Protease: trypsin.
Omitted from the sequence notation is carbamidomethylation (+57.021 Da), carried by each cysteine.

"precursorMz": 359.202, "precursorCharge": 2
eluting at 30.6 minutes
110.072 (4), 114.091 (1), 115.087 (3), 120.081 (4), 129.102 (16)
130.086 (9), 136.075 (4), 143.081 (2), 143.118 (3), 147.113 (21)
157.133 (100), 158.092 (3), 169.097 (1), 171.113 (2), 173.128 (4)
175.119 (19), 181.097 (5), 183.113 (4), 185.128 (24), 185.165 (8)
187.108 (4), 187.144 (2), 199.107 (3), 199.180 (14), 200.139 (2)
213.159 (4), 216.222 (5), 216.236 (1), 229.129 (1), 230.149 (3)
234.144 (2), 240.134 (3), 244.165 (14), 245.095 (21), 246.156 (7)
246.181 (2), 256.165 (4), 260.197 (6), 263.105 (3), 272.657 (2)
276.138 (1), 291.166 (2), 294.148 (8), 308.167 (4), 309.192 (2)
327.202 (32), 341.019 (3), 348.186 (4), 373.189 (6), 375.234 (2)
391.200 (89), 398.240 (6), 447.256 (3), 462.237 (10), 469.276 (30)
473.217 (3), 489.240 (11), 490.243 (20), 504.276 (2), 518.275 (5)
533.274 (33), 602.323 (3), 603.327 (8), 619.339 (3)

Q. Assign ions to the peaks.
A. 147.113 is y1 +K, 294.148 is y2 +M[Oxidation], 391.200 is y3 +P, 462.237 is y4 +A, 533.274 is y5 +A, 185.128 is b2 +AI, 256.165 is b3 +A, 327.202 is b4 +A, 129.102 is y1-H2O, 130.086 is y1-NH3, 230.149 is y2-CH4SO, 276.138 is y2-H2O, 373.189 is y3-H2O, 398.240 is y4-CH4SO, 469.276 is y5-CH4SO, 309.192 is b4-H2O, 157.133 is a2, 115.087 is internal AA-CO, 143.081 is internal AA, 169.097 is internal AP, 240.134 is internal AAP, 245.095 is internal PM[Oxidation]

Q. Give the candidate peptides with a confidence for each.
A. {"AIAAPM[Oxidation]K": 0.95}

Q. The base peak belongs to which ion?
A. m/z 157.133 represents a2, namely the first 2 residues (AI), charge 1+, minus CO.

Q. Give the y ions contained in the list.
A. y1, y2, y3, y4 and y5.